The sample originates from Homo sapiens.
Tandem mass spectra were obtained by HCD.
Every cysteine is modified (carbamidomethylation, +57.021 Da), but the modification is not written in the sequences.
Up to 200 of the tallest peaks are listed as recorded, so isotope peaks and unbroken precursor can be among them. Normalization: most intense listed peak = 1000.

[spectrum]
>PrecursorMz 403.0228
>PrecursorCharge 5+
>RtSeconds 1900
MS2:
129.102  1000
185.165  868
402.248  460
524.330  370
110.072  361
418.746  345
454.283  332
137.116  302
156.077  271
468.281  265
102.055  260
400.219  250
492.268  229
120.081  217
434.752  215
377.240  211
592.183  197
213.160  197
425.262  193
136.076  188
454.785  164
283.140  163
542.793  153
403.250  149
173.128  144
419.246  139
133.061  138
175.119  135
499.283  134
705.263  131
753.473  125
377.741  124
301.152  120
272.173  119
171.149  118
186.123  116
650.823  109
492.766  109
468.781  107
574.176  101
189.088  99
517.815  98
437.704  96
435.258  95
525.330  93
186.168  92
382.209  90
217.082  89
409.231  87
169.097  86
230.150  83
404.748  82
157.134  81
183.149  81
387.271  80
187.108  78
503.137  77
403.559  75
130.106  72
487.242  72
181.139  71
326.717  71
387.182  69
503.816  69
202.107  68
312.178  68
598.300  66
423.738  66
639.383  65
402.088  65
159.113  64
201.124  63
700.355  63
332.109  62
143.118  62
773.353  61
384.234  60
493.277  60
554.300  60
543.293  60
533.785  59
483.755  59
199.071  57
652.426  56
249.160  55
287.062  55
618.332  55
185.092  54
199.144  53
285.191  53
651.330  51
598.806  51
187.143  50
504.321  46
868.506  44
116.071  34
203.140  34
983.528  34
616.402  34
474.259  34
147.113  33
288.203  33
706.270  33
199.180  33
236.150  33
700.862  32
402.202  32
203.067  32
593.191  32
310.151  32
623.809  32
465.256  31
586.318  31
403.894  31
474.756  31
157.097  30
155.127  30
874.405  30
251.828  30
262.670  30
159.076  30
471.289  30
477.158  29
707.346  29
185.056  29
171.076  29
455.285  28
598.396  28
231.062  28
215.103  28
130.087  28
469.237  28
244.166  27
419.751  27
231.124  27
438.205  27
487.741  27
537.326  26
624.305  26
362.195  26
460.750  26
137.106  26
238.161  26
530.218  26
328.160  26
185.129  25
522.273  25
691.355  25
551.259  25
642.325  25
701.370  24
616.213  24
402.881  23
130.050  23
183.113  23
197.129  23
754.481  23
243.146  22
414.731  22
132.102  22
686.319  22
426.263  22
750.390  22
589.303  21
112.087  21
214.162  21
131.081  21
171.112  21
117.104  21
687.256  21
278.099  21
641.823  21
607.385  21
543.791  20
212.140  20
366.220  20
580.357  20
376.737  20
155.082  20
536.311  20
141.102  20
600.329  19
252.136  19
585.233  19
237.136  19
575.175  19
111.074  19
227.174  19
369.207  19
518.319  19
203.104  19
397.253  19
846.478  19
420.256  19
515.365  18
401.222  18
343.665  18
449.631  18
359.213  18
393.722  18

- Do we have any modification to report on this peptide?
  Yes; deamidation on N11.

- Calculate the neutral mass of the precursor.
  The expression (m/z − 1.00728) × 5 evaluates to 2010.078 Da.

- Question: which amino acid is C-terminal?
  Histidine, written H.

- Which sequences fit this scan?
  1) IVDGKVVSETN(deam)DTKVLRH | almost certain

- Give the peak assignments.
  imm. E	102.055
imm. H	110.072
imm. H 13C	111.074
imm. R-NH3	112.087
y1	156.077
a2	185.165
a2 13C	186.168
b2	213.160
b2 13C	214.162
y6+++	251.828
y4++	262.670
internal GKV	285.191
internal DGK	301.152
y2	312.178
y5++	326.717
internal TN(deam)D	332.109
y9+++	362.195
y6++	377.240
y6++ 13C	377.741
internal VDGK	400.219
internal VDGK 13C	401.222
y3	425.262
y3 13C	426.263
y7++	434.752
y7++ 13C	435.258
y8-NH3++	483.755
y8++	492.268
y8++ 13C	492.766
y4	524.330
y4 13C	525.330
y9-H2O++	533.785
y9++	542.793
y9++ 13C	543.293
y9++ 13C2	543.791
y10-H2O++	598.300
y10-H2O++ 13C	598.806
y11-H2O++	641.823
y11-H2O++ 13C	642.325
y11++	650.823
y11++ 13C	651.330
y5	652.426
y12-H2O++	691.355
y12++	700.355
y12++ 13C	700.862
y6	753.473
y6 13C	754.481
y7	868.506
y8	983.528

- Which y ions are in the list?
  y1, y2, y3, y4, y5, y6, y7, y8, y9, y11 and y12.

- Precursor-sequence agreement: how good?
  A theoretical m/z of 403.0222 puts the error at +1.5 ppm.